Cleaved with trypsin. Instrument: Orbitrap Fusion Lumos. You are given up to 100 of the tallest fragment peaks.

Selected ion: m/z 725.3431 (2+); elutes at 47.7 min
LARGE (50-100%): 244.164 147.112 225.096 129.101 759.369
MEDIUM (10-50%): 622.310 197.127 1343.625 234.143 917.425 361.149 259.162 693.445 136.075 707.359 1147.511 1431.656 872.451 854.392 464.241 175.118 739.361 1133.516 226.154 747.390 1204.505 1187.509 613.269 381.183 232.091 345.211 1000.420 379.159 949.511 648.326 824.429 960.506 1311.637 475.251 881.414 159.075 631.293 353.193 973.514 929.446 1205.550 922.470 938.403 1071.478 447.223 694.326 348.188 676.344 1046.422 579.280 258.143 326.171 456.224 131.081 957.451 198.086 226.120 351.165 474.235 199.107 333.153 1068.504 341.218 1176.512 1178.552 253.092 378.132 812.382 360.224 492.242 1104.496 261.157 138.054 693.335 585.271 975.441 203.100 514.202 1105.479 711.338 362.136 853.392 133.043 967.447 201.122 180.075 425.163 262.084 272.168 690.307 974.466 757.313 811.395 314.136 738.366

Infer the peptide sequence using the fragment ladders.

A precursor at m/z 725.3431 with charge 2+ means a neutral mass of 1448.672 Da.

y ladder (C-terminus first), start = water + proton (19.018):
y1 147.112: +128.094 = K
y3 360.224: +213.112 = possibly G + R, or N + V (order not shown)
y4 475.251: +115.027 = D
y5 622.310: +147.059 = F
y6 759.369: +137.059 = H
y7 872.451: +113.082 = L/I
y8 973.514: +101.063 = T
Final y -> MH+: 476.16 = a stretch of undetermined residues

Here is the b series, read from the N-terminus and starting from a proton (1.007):
b2 159.075: +158.068 = possibly A + S, or G + T (order not shown)
b? 975.441: +816.366 = a stretch of undetermined residues
b? 1204.505: +229.064 = possibly D + N (order not shown)
Gap from the last b ion to MH+ - H2O: 227.16 = possibly K + V (order not shown)

The complement of y 973.514 lies 318.10 from b 159.075: a stretch of undetermined residues
The complement of y 360.224 lies 114.04 from b 1204.505: N
The complement of y 147.112 lies 99.07 from b 1204.505: V

Reading, N- to C-terminus: [158.068][318.10]TLHFDNVK (unresolved stretches are given as masses). L stands for leucine or isoleucine, which have the same mass.

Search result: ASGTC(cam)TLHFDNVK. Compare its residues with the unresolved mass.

The gap of 158.068 is AS, calculated 158.069.
The gap of 318.10 is GTC(cam), calculated 318.100.
Peptide mass: 1448.672 Da (calculated).

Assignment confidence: confident
Peak labels:
129.101 y1-H2O
131.081 a2
133.043 imm. C(cam)
147.112 y1
159.075 b2
198.086 b3-H2O
360.224 y3
475.251 y4
622.310 y5
759.369 y6
872.451 y7
973.514 y8
975.441 b9
1176.512 a11
1204.505 b11